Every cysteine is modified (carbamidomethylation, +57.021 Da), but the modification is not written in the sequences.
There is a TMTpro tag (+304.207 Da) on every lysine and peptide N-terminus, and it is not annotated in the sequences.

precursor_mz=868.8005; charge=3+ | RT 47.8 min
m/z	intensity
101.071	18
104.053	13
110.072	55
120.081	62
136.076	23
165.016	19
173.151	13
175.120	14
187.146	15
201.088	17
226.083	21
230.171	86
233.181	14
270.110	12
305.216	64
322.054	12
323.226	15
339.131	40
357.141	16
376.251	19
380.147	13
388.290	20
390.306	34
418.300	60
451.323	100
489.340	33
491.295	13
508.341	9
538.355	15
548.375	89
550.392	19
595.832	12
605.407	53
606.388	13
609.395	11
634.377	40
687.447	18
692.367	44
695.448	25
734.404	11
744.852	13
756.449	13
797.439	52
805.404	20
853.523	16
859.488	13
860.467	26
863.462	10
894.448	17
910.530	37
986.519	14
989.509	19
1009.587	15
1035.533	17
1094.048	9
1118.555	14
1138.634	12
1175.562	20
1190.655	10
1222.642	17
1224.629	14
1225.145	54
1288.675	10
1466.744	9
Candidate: ISEYIVEFEGNREEPGK
Posterior probability: 99%
Competing matches: none found
Modifications: only the fixed ones; Molecular formula: C104[13C]14H184N24[15N]4O37; Precursor mass error: +2.6 ppm; Explained intensity: 36%; Bonds covered: 10 of 16
Peak identities: 120.081 is immonium F, 136.076 is immonium Y, 305.216 is whole tag, 380.147 is int. SEY, 390.306 is a1, 418.300 is b1, 451.323 is y1, 508.341 is y2, 595.832 is y8(2+), 606.388 is a3, 634.377 is b3, 797.439 is b4, 863.462 is y5, 910.530 is b5, 1009.587 is b6, 1094.048 is y16(2+), 1138.634 is b7, 1190.655 is y8, 1466.744 is y10

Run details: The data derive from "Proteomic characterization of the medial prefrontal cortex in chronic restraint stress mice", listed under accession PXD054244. Biological source: Mus musculus. Chronic restraint stress was used to model depression in mice, and proteins of the medial prefrontal cortex were compared between stressed and control mice by TMT-labelled quantitative proteomics. Differential proteins were analysed for functional enrichment, pointing to synaptic function, autophagy and Wnt2b/beta-catenin signalling. Sample conditions: material: medial prefrontal cortex. The peptides come from proteins digested with trypsin. Spectra were acquired on Orbitrap Fusion Lumos.